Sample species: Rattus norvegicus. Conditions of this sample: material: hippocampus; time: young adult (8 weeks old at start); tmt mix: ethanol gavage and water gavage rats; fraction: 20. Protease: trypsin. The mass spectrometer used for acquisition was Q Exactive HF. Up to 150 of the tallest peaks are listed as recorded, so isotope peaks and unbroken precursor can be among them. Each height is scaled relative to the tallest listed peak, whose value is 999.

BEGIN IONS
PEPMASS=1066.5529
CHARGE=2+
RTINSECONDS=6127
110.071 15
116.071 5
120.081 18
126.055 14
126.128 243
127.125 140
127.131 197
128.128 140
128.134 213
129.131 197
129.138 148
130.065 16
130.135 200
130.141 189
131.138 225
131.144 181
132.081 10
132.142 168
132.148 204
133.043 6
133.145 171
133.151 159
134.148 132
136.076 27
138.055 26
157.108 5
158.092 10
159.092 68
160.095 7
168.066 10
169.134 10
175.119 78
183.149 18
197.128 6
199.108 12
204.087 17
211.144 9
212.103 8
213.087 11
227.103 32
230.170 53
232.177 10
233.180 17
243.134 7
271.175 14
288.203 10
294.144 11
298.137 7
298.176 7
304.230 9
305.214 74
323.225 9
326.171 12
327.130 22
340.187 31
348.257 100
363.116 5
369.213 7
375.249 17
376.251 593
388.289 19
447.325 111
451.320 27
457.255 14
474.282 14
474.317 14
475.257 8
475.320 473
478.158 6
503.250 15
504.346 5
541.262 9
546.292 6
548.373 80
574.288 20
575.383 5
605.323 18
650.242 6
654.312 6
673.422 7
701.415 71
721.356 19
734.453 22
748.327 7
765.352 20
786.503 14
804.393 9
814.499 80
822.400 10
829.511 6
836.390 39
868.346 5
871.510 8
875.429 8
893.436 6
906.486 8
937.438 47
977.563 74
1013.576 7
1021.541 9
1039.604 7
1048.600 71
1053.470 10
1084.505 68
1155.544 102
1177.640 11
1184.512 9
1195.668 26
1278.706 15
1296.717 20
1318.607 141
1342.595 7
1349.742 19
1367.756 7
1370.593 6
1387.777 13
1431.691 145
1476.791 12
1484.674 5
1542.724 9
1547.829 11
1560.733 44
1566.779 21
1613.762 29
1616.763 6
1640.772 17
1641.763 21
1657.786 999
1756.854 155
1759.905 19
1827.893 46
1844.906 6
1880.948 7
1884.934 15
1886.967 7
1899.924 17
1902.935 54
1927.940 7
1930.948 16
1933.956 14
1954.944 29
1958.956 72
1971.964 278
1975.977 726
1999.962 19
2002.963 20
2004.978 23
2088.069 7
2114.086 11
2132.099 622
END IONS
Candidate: [TMTpro]-AVPELYAFTAC[Carbamidomethyl]MWLR
ID confidence: confident
Modifications: a TMTpro tag on the N-terminus and carbamidomethylation on C11
Chemical formula: C93[13C]7H151N21[15N]2O24S2
Error: -0.3 ppm
Explained intensity: 78%
Backbone bonds with an ion: 14 of 14
Protein's organism: Rattus norvegicus
Observed mass: 2131.091 Da
Fragment assignments:
immonium F: 120.081
reporter ion: 126.128
reporter ion: 127.125
reporter ion: 127.131
reporter ion: 128.128
reporter ion: 128.134
reporter ion: 129.131
reporter ion: 129.138
reporter ion: 130.135
reporter ion: 130.141
reporter ion: 131.138
reporter ion: 131.144
reporter ion: 132.142
reporter ion: 132.148
immonium C(cam): 133.043
reporter ion: 133.145
reporter ion: 133.151
reporter ion: 134.148
immonium Y: 136.076
y1-H2O+: 157.108
y1-NH3+: 158.092
immonium W: 159.092
immonium W isotope: 160.095
int(VP-CO): 169.134
y1+: 175.119
int(VP): 197.128
int(PE-CO): 199.108
int(PE): 227.103
int(EL): 243.134
y2-NH3+: 271.175
y2+: 288.203
whole tag: 305.214
int(VPE): 326.171
int(PEL): 340.187
a1+: 348.257
int(AC[Carbamidomethyl]M): 363.116
b1+: 376.251
a2+: 447.325
y3-NH3+: 457.255
y3+: 474.282
b2+: 475.320
int(C[Carbamidomethyl]MW): 478.158
int(PELY): 503.250
int(PELYA): 574.288
y4+: 605.323
a4+: 673.422
b4+: 701.415
int(PELYAF): 721.356
y5-NH3+: 748.327
y5+: 765.352
a5+: 786.503
b5+: 814.499
y6+: 836.390
y7+: 937.438
b6+: 977.563
b7+: 1048.600
y8+: 1084.505
y9+: 1155.544
b8+: 1195.668
b9-H2O+: 1278.706
b9+: 1296.717
y10+: 1318.607
b10-H2O+: 1349.742
b10+: 1367.756
y11+: 1431.691
y12-H2O+: 1542.724
y12+: 1560.733
y13-NH3+: 1640.772
y13-NH3+ isotope: 1641.763
y13+: 1657.786
y14+: 1756.854
b13+: 1844.906
precursor+: 2132.099